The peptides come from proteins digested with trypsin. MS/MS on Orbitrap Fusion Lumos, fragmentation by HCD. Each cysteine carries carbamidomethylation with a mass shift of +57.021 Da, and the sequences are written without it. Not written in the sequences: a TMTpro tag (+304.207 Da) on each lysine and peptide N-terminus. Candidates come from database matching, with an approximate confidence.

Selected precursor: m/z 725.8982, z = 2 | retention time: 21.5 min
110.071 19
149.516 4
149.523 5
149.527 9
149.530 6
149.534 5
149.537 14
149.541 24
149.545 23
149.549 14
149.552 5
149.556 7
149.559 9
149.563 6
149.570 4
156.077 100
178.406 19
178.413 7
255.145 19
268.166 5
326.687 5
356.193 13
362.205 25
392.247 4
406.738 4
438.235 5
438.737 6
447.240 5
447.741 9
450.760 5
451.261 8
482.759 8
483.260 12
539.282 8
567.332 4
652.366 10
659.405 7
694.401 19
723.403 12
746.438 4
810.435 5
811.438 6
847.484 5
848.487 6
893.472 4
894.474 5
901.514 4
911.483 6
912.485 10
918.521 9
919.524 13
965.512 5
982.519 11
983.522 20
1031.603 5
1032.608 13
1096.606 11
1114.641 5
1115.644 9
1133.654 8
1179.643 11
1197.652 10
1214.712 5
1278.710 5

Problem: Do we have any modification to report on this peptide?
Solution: Yes. Modification entry: oxidation on M2.

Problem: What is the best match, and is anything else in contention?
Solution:
1. SM[+15.9949]IASTAITVH [99%]

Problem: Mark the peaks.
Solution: 156.08 -> y1 | 110.07 -> immonium H | 255.15 -> y2 | 356.19 -> y3 | 723.40 -> b4 | 982.52 -> b7 | 652.37 -> b3 | 918.52 -> b7-CH4SO | 451.26 -> y4-H2O | 539.28 -> b2 | 659.41 -> b4-CH4SO | 911.48 -> b6 | 810.44 -> b5 | 1031.60 -> b8-CH4SO | 847.48 -> b6-CH4SO | 392.25 -> b1 | 746.44 -> b5-CH4SO | 893.47 -> b6-H2O

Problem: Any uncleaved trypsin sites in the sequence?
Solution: No missed cleavages.

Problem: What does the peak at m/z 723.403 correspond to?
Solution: The ion observed at m/z 723.403 is b4. It represents the first 4 residues (SMIA), charge 1+.